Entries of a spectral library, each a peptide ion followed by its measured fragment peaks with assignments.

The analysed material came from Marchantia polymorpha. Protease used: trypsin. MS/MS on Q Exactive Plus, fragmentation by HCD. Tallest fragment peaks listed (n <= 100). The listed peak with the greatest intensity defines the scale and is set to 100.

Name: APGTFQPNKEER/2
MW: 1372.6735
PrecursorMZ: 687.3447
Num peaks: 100
100.050 2
101.071 2 imm Q
116.391 1
120.081 3 imm F
131.095 1
133.955 2
141.102 24 a2
155.082 5 int(PG)
165.102 2
169.097 14 b2
172.108 2
175.119 15 y1
206.496 1
208.107 2 b3-H2O
212.103 1 int(PN)
226.118 5 b3
228.133 1
238.119 7 int(PGT-H2O)
249.125 1 int(TF)
256.129 9 int(PGT)
276.134 5 int(FQ)
282.145 5
288.135 3
299.172 2 a4
304.161 25 y2
309.155 10 b4-H2O
327.165 12 b4
349.148 1
357.193 2
359.171 2
375.204 2
385.188 2
402.215 1
403.199 5 int(PGTF)
420.183 2
428.231 3
433.205 4 y3
438.200 1
441.724 3 y7-H2O²⁺
442.220 4 y7-NH3²⁺
446.237 6 a5
456.224 6 b5-H2O
468.225 2
473.252 1
474.014 2
474.239 7 b5
491.262 7
513.239 2
524.265 5 y8²⁺
531.180 2
531.251 7
557.269 2
561.299 1 y4
565.782 3 y9-H2O²⁺
566.274 1 y9-NH3²⁺
567.257 3
574.299 3 a6
574.787 11 y9²⁺
584.282 5 b6-H2O
594.290 3 y10-H2O²⁺
602.292 13 b6
603.298 16 y10²⁺
634.312 2
634.804 3
642.817 11 y11-H2O²⁺
643.806 9
648.316 2
651.712 1
651.824 82 y11²⁺
651.937 2
651.990 2
656.817 4
658.310 2 y5-NH3
660.822 1
661.316 2
665.331 2
669.332 5
669.827 11
675.340 3 y5
678.338 30 parent-H2O²⁺
712.361 2
755.363 3 y6-NH3
772.394 100 y6
882.441 3 y7-H2O
883.427 7 y7-NH3
900.453 26 y7
999.479 2
1030.493 2 y8-NH3
1034.501 2
1047.521 27 y8
1052.515 3 b10-H2O
1070.510 4
1082.897 1
1147.172 2
1148.565 7 y9
1187.563 2
1188.552 2 y10-NH3
1199.558 3 b11
1205.588 32 y10
1302.628 2
Assignment confidence: 99%

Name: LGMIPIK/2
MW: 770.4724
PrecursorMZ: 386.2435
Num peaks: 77
100.076 2
101.827 1
103.039 1
104.053 13 imm M
110.071 2
118.423 1
120.081 4
125.107 1
129.102 12 y1-H2O
130.086 13 y1-NH3
136.075 2
141.103 1
143.106 3
143.117 100 a2
143.129 3
147.112 32 y1
149.045 2
165.578 1
167.055 6
171.112 20 b2
175.118 5
183.112 2
183.149 11 int(IP-CO)
185.164 2
189.069 3 int(GM)
199.180 6
200.138 13
210.532 1
211.143 11 int(IP)
217.137 5
221.082 2
222.084 2
225.042 12
225.063 2
226.042 13
227.174 4
228.021 1
228.133 27
239.094 9
240.094 13
242.185 2 y2-H2O
257.132 1
260.196 22 y2
267.057 1
283.680 2
285.155 7
294.180 1
295.101 2
296.103 6
296.197 2
299.060 3
300.059 7
302.151 6 b3
314.112 3
324.190 2
324.226 1 int(IPI)
339.239 3 y3-H2O
341.217 16
357.248 69 y3
373.280 12
377.246 1
398.237 2
399.205 4 int(GMIP)
454.301 2
466.300 1
470.335 9 y4
471.329 1
473.951 2
486.363 4
512.293 3 b5
558.348 1
583.381 5
600.405 28
601.393 9
658.308 1
658.392 46 y6
683.740 1
Assignment confidence: 99%

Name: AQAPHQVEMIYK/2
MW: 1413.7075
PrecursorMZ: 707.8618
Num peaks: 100
101.035 2
104.053 7 imm M
110.071 11 imm H
120.081 8
122.839 2
129.102 31 y1-H2O
130.086 19 y1-NH3
136.076 44 imm Y
141.102 3
141.156 2
147.113 43 y1
166.062 4
172.108 6 a2
175.119 7
183.076 22 b2-NH3
186.088 3
200.103 100 b2
207.124 6 int(PH-CO)
211.095 3
226.082 3
226.118 3
235.119 27 int(PH)
244.093 9
248.680 2
249.161 3
254.112 4 b3-NH3
266.125 3 int(HQ)
266.597 3
267.214 3
271.140 32 b3
277.003 2
292.165 7 y2-H2O
293.151 3 y2-NH3
310.139 4
310.175 71 y2
325.151 4
333.156 4
338.190 2
339.167 4 int(QVE-H2O)
348.133 4
357.177 4 int(QVE)
363.177 7 int(PHQ)
365.190 3 int(HQV)
423.258 11 y3
431.214 7 b8²⁺
458.736 4
462.245 5 int(PHQV)
496.736 6 b9²⁺
505.254 5 b5
505.736 3
506.752 4
507.305 5
522.279 5
524.267 66 y8²⁺
529.259 14
533.284 5
554.301 9 y4
563.788 5 y9-H2O²⁺
564.284 8 y9-NH3²⁺
572.794 90 y9²⁺
579.288 8
591.287 7 int(PHQVE)
608.311 31 y10²⁺
625.278 3
633.310 9 b6
647.327 3
662.326 5
663.832 9 y11-NH3²⁺
672.341 4 y11²⁺
677.828 6
683.354 12
683.463 3
690.349 12
690.842 5
699.342 8 parent-NH3²⁺
722.325 12 int(PHQVEM)
732.380 11 b7
738.363 5
778.802 3
782.409 17 y6
793.363 4
797.200 3
835.410 19
861.415 20 b8
893.443 8 y7-NH3
906.452 7
910.467 27 y7
916.452 3
931.422 3
975.428 3 b9-NH3
992.462 37 b9
998.474 5
1010.476 7
1047.520 17 y8
1057.439 5
1077.547 4 a10
1105.546 31 b10
1144.581 52 y9
1215.618 20 y10
1268.598 7 b11
Assignment confidence: 99%

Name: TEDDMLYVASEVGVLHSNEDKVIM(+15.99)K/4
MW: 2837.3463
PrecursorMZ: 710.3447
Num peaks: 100
102.055 17 imm E
104.052 20 imm M
120.081 30
129.102 21 y1-H2O
136.075 100 imm Y
147.112 14 y1
159.076 9 int(AS)
168.064 9
171.111 9 int(VA)
172.071 22
185.091 8
201.086 8
203.102 60 a2
217.082 13 int(SE)
217.135 9 int(ML-CO)
226.117 14
231.096 43 b2
235.143 20 int(YV-CO)
244.164 28
245.130 10 int(ML)
249.158 9 int(LY-CO)
263.137 12 int(YV)
270.107 10
277.154 9 int(LY)
294.147 29 y2
319.138 29
345.154 10
346.123 9 b3
362.101 26 int(DDM)
362.180 8
373.151 9
390.176 15
391.201 15
407.232 19 y3
444.187 9
448.221 22
461.148 15 b4
461.209 10
475.183 16 int(DDML)
484.202 9
554.323 13
558.785 27
559.286 52
561.302 8
573.229 10
574.170 12
576.294 8
592.186 11 b5
608.806 15 y10²⁺
609.298 12
618.326 65
634.390 8 y5
638.248 8
665.345 20 y11²⁺
675.363 13
686.310 10
687.255 18 b6-H2O
705.270 29 b6
717.394 37
734.374 8 y13-H2O²⁺
741.412 11
743.388 64 y13²⁺
744.380 14
744.863 13
760.923 17 y14-CH4SO²⁺
766.480 8
785.375 10
788.440 8
792.921 49 y14²⁺
802.395 8
830.478 28
848.406 9
850.325 17 b7-H2O
857.441 14 y15²⁺
868.332 32 b7
868.961 22 y16-CH4SO²⁺
869.483 16
895.495 10
900.958 71 y16²⁺
903.490 12
904.481 30 y17-CH4SO²⁺
927.469 11 y17-H2O²⁺
929.410 11
929.917 16
936.477 76 y17²⁺
959.516 33
966.543 8
967.398 8 b8
986.008 31 y18²⁺
1020.493 9
1021.496 11
1030.556 34
1035.530 8
1067.536 18 y19²⁺
1079.539 16 y9
1101.596 20
1116.555 9
1117.566 12
1216.597 12 y10
1329.666 9 y11
Assignment confidence: 99%